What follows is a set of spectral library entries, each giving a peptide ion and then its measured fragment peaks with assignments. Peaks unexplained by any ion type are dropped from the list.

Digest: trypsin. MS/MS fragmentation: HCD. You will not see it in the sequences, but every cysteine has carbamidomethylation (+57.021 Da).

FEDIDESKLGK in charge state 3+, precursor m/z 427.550
147.113 16 y1+
186.123 6 y2-H2O+
199.072 8 internal ES-H2O
201.124 100 internal DI-CO
204.134 26 y2+
216.134 13 internal SK
217.082 8 internal ES
227.067 10 internal ED-H2O
229.118 17 internal DI
245.078 32 internal ED
249.124 53 a2+
277.119 13 b2+
317.218 22 y3+
322.191 5 y6-H2O++
344.143 5 internal DID
388.713 11 y7++
392.148 10 b3+
445.251 7 y8++
445.318 7 y4+
460.205 6 internal DESK
502.766 9 y9++
532.348 23 y5+
558.283 10 y10-H2O++
567.289 8 y10++
643.380 8 y6-H2O+
661.393 26 y6+
758.401 6 y7-H2O+
776.415 82 y7+
889.504 7 y8+
Confidence: 99%

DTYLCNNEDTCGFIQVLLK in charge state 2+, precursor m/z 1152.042
199.072 13 b2-H2O+
217.083 10 b2+
260.198 34 y2+
362.135 100 b3-H2O+
373.283 48 y3+
380.146 50 b3+
389.126 9 internal CNN
437.184 8 internal YLC
472.349 23 y4+
493.229 19 b4+
518.166 8 internal CNNE
583.385 16 y5-NH3+
600.412 39 y5+
713.494 28 y6+
917.589 29 y8+
993.359 10 b8-NH3+
1077.615 18 y9+
1178.662 17 y10+
1293.684 24 y11+
1422.729 11 y12+
1650.806 9 y14+
1810.872 14 y15+
Confidence: 99%

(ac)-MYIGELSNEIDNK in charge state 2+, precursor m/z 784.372
230.078 37 internal DN
261.159 69 y2+
337.123 78 b2+
376.182 40 y3+
422.211 23 a3+
450.208 36 b3+
489.276 37 y4+
507.232 31 b4+
819.384 59 y7+
932.466 29 y8+
1118.532 100 y10+
Confidence: 99%